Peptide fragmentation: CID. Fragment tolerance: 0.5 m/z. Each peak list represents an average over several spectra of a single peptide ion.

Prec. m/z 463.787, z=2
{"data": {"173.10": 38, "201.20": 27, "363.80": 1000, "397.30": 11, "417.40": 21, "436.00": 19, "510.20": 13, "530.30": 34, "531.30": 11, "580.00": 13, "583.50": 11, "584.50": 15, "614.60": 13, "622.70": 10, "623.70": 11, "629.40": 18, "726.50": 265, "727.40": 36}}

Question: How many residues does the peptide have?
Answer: Its length is 8 residues.

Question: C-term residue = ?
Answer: Arginine, written R.

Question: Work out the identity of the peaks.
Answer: 363.80 = y6^2 | 726.50 = y6 | 173.10 = a2 | 727.40 = y6 M+1 | 530.30 = y4 | 201.20 = b2 | 417.40 = y3 | 531.30 = y4 M+1 | 397.30 = b4

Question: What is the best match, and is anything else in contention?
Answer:
1. SLPVLELR - 0.99

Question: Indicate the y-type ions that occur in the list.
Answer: y3, y4 and y6.

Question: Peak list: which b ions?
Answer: b2 and b4.

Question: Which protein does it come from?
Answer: Glycine betaine uptake system ATP-binding protein YehX (yehX, P33360), residues 67 to 74.

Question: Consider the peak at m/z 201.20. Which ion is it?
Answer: For m/z 201.20, the assignment is b2: the first 2 residues (SL), charge 1+.